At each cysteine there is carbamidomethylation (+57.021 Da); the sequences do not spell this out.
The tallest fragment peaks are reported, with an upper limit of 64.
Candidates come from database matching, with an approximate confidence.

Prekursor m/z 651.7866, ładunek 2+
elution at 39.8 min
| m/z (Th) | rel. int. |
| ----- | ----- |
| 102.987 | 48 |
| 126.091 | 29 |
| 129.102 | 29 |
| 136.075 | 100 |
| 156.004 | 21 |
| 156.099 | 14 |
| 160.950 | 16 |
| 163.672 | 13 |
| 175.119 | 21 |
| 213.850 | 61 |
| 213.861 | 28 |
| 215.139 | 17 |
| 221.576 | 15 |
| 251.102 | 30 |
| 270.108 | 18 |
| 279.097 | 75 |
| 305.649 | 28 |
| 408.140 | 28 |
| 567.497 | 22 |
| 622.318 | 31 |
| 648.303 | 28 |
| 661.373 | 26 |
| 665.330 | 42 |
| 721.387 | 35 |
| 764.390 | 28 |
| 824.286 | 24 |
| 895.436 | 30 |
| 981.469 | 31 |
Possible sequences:
1. YDEMVESMK[+43.0058]K (0.35)
2. something else (0.65)
Observed mass: 1301.559 Da
Explained peaks: y1-H2O = 129.102, imm(Y) = 136.075, a2 = 251.102, b2 = 279.097, b3 = 408.140, y5-NH3 = 648.303, y5 = 665.330, y6 = 764.390, y7 = 895.436

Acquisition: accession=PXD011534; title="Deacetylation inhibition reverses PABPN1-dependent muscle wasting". The sample was obtained from Mus musculus. The sample: genotype: PABPN1 knockdown (shRNA); extract: acetyl-lysine peptide enrichment. Proteolytic enzyme: trypsin. Mass spectrometer: Q Exactive.